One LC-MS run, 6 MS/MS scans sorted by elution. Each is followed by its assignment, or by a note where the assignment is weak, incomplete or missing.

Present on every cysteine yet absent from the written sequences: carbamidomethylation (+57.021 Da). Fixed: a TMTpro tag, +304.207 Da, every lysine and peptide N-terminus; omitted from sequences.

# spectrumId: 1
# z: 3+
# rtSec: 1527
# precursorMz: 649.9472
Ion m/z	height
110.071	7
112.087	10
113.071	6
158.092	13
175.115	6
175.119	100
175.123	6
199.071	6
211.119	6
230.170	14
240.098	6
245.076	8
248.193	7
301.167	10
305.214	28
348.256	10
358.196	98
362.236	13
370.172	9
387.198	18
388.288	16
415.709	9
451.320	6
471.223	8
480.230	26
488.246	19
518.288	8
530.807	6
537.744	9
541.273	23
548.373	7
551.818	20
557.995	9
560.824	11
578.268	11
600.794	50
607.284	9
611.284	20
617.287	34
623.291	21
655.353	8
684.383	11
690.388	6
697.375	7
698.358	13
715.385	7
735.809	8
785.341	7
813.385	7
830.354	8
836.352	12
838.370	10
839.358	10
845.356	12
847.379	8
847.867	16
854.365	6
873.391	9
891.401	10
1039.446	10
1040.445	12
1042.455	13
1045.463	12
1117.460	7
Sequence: GSS(ph)EEDEDARTPDR, probability 60%; GS(ph)SEEDEDARTPDR, probability 40%
Positional isomers that this scan does not fully resolve.
Annotated peaks under the best match: R-NH3 immonium 112.087, y1-NH3 158.092, y1 175.119, int(ED) 245.076, whole tag 305.214, y6++ 358.196, b1 362.236, y3-NH3 370.172, y3 387.198, y7++ 415.709, y4-NH3 471.223, y8++ 480.230, y4 488.246, b3-H3PO4 518.288, y9++ 537.744, prec-H3PO4+++ 617.287, y6-H2O 697.375, y6-NH3 698.358, y6 715.385, y7-NH3 813.385, b13-H3PO4++ 838.370, b6-H3PO4 891.401

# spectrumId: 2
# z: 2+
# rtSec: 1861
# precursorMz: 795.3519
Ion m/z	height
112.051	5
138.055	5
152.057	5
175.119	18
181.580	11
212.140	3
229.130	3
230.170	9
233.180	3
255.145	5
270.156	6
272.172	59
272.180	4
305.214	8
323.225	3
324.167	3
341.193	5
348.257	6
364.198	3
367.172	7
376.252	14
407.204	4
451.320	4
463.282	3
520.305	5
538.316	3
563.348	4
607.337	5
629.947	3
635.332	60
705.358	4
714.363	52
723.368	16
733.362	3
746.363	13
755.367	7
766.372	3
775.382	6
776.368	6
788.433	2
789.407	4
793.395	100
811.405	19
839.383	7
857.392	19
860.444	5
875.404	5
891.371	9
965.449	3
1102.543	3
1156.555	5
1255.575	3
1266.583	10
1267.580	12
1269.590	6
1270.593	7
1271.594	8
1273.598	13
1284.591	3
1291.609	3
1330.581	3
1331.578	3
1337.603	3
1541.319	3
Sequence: ASGDPGASGM(ox)S(ph)PR, probability 98%
Elemental formula: C54[13C]7H102N17[15N]2O26PS; Share of listed intensity explained: 37%; Stretches of unproven order: P5-G6, S8-S11
Annotated peaks: y1 175.119, y2-NH3 255.145, y2 272.172, whole tag 305.214, y3-H3PO4 341.193, a1 348.257, b1 376.252, b2 463.282, b3 520.305, a4 607.337, b4 635.332, prec-H3PO4++ 746.363, b6 789.407, y9-H3PO4 857.392, b7 860.444, y9-CH4SO 891.371

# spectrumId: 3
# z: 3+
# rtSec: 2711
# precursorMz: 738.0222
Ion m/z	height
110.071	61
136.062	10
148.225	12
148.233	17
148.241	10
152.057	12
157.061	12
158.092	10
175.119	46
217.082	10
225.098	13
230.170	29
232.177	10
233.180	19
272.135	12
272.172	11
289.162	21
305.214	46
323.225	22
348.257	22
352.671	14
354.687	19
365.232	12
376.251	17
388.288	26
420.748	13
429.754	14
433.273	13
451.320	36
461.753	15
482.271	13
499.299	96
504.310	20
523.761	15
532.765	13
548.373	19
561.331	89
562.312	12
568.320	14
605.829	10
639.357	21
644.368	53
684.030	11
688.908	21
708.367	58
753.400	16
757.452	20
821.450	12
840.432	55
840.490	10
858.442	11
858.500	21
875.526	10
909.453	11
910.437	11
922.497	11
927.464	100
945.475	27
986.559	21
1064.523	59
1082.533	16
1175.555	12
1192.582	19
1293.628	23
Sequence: AGAGM(ox)ITQHSSNAS(ph)PINR, probability 99%
Elemental formula: C81[13C]7H148N27[15N]2O33PS; Share of listed intensity explained: 66%; Stretches of unproven order: Q8-S14, P15-I16
Annotated peaks: H immonium 110.071, y1-NH3 158.092, y1 175.119, int(HS) 225.098, y2-NH3 272.135, y2 289.162, whole tag 305.214, a1 348.257, b1 376.251, b2 433.273, y4-NH3 482.271, y4 499.299, b3 504.310, y10-H3PO4++ 532.765, b4 561.331, y5-H3PO4 568.320, y6-H3PO4 639.357, b5-CH4SO 644.368, b5 708.367, y7-H3PO4 753.400, b6-CH4SO 757.452, b6 821.450, y8-H3PO4 840.432, b7-CH4SO 858.500, b7 922.497, y9-H3PO4 927.464, b8-CH4SO 986.559, y10-H3PO4 1064.523, y11-H3PO4 1192.582, y12-H3PO4 1293.628

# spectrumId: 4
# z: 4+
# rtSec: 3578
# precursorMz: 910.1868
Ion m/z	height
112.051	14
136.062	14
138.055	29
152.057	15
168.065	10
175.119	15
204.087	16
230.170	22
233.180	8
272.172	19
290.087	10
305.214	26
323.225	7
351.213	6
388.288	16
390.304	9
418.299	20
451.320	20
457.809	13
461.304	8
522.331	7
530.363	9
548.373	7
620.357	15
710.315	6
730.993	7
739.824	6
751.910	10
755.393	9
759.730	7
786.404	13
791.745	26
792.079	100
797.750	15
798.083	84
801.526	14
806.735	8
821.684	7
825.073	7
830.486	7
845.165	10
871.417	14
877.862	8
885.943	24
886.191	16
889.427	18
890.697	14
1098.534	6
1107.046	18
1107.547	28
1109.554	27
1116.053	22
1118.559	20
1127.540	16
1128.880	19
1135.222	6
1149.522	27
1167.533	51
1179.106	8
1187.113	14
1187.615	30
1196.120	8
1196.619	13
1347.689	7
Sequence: ISDSESEDPPRHQAS(ph)DSENEELPKPR, probability 50%; ISDS(ph)ESEDPPRHQASDSENEELPKPR, probability 25%; ISDSES(ph)EDPPRHQASDSENEELPKPR, probability 10%; something unlisted, probability 15%
Positional isomers that this scan does not fully resolve.
Annotated peaks under the best match: y1 175.119, y2 272.172, whole tag 305.214, a1 390.304, b1 418.299, y5++ 457.809, y6++ 522.331, b3 620.357, y10++ 751.910, y4 801.526, b8-H2O 1149.522, b8 1167.533, y18-H3PO4++ 1187.113, y18-H3PO4++ iso1 1187.615

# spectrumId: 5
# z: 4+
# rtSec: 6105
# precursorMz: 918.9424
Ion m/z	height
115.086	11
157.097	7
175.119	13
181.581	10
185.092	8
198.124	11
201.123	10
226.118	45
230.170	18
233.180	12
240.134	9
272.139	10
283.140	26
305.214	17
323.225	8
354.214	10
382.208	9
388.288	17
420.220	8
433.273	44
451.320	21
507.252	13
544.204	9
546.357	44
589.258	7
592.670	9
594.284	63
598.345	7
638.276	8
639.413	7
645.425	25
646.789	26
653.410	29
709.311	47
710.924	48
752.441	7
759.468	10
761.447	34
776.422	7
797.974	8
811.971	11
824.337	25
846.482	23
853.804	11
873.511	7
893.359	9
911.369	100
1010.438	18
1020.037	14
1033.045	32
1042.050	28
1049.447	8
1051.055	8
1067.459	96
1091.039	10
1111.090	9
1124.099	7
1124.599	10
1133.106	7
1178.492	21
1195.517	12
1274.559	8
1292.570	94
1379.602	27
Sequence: QLVNNKDTTS(ph)FEDISPQGVSDDSSTGSR, probability 80%; QLVNNKDTT(ph)SFEDISPQGVSDDSSTGSR, probability 10%
Positional isomers that this scan does not fully resolve.
Annotated peaks under the best match: int(GV) 157.097, y1 175.119, int(SP) 185.092, int(PQ-CO) 198.124, int(IS) 201.123, int(PQ) 226.118, int(PQG) 283.140, whole tag 305.214, int(PQGV) 382.208, y4 420.220, b1 433.273, y5 507.252, b2 546.357, y12-H2O++ 589.258, y6 594.284, y13-NH3++ 638.276, b3 645.425, y13++ 646.789, b6++ 653.410, y7 709.311, b7++ 710.924, b8-H2O++ 752.441, b4 759.468, b8++ 761.447, int(NNKD) 776.422, b9++ 811.971, y8 824.337, b10-H3PO4++ 846.482, b5 873.511, y9-H2O 893.359, y9 911.369, y10 1010.438, b13-H3PO4++ 1042.050, y11-H2O 1049.447, y11 1067.459, b13++ 1091.039, y12-NH3 1178.492, y12 1195.517, y13-H2O 1274.559, y13 1292.570, y14 1379.602

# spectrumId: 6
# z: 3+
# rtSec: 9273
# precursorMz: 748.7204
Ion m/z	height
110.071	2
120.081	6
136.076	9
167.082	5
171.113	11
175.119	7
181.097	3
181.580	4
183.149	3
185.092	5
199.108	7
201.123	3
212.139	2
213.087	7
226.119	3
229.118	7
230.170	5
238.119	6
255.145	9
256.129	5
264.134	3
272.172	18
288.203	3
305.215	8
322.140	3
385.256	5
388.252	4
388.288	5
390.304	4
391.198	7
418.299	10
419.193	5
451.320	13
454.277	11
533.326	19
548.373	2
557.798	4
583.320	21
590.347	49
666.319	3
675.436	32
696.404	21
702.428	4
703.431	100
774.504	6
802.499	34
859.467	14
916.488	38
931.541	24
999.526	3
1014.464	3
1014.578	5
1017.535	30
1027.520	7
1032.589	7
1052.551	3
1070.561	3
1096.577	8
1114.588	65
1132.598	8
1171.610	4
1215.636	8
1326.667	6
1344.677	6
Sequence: LDGLVETPTGYIES(ph)LPR, probability 99%
Elemental formula: C91[13C]7H160N21[15N]2O34P; Share of listed intensity explained: 83%; Stretches of unproven order: P8-T9, G10-S14
Annotated peaks: Y immonium 136.076, int(GL) 171.113, y1 175.119, int(TP-H2O) 181.097, int(TP) 199.108, int(VE-CO) 201.123, int(VE) 229.118, int(PTG-H2O) 238.119, y2-NH3 255.145, int(PTG) 256.129, y2 272.172, whole tag 305.215, int(TGY) 322.140, y3 385.256, a1 390.304, b1 418.299, int(PTGY) 419.193, y4-H3PO4 454.277, b2 533.326, y10-H3PO4++ 557.798, y5-H3PO4 583.320, b3 590.347, a4 675.436, y6-H3PO4 696.404, b4 703.431, a5 774.504, b5 802.499, y7-H3PO4 859.467, y8-H3PO4 916.488, b6 931.541, y8 1014.464, b7-H2O 1014.578, y9-H3PO4 1017.535, b7 1032.589, y10-H3PO4 1114.588, y11-H3PO4 1215.636, y12-H3PO4 1344.677

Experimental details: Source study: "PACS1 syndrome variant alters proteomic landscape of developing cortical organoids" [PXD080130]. The sample material stems from Homo sapiens. Sample details: material: cortical organoids. The peptides result from digestion with trypsin. Which instrument and fragmentation? Orbitrap Fusion Lumos and HCD.